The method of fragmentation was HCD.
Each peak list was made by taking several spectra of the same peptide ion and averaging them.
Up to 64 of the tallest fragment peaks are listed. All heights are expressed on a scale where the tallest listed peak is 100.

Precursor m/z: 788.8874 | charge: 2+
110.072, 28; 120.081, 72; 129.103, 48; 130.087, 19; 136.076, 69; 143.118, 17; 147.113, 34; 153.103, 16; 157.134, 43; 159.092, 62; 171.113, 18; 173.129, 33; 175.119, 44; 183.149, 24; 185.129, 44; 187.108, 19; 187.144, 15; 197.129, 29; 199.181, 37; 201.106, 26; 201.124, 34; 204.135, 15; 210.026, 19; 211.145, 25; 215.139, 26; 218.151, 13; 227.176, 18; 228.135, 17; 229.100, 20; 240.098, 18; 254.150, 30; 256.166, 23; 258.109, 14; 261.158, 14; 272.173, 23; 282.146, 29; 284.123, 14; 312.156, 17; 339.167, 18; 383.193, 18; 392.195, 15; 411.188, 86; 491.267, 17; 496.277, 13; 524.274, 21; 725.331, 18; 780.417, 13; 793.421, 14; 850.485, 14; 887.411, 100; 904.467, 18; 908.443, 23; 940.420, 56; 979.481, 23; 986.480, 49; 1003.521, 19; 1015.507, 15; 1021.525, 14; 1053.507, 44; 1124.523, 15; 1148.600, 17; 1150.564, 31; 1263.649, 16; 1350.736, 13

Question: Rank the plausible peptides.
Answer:
1. Q(-17.03)GLEIISQC(+57.02)FAEAK (confidence 0.99)

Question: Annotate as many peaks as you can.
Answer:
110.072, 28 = ?; 120.081, 72 = imm. F; 129.103, 48 = y1-H2O; 130.087, 19 = y1-NH3; 136.076, 69 = ?; 143.118, 17 = ?; 147.113, 34 = y1; 153.103, 16 = ?; 157.134, 43 = ?; 159.092, 62 = ?; 171.113, 18 = ?; 173.129, 33 = ?; 175.119, 44 = ?; 183.149, 24 = ?; 185.129, 44 = ?; 187.108, 19 = ?; 187.144, 15 = ?; 197.129, 29 = ?; 199.181, 37 = ?; 201.106, 26 = ?; 201.124, 34 = y2-NH3; 204.135, 15 = ?; 210.026, 19 = ?; 211.145, 25 = ?; 215.139, 26 = ?; 218.151, 13 = y2; 227.176, 18 = ?; 228.135, 17 = ?; 229.100, 20 = ?; 240.098, 18 = ?; 254.150, 30 = a3; 256.166, 23 = ?; 258.109, 14 = ?; 261.158, 14 = ?; 272.173, 23 = ?; 282.146, 29 = b3; 284.123, 14 = ?; 312.156, 17 = ?; 339.167, 18 = ?; 383.193, 18 = a4; 392.195, 15 = ?; 411.188, 86 = b4; 491.267, 17 = ?; 496.277, 13 = a5; 524.274, 21 = b5; 725.331, 18 = y6; 780.417, 13 = ?; 793.421, 14 = ?; 850.485, 14 = ?; 887.411, 100 = ?; 904.467, 18 = ?; 908.443, 23 = ?; 940.420, 56 = y8; 979.481, 23 = ?; 986.480, 49 = ?; 1003.521, 19 = ?; 1015.507, 15 = ?; 1021.525, 14 = ?; 1053.507, 44 = y9; 1124.523, 15 = ?; 1148.600, 17 = ?; 1150.564, 31 = ?; 1263.649, 16 = ?; 1350.736, 13 = ?

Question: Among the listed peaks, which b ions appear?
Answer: b3, b4 and b5.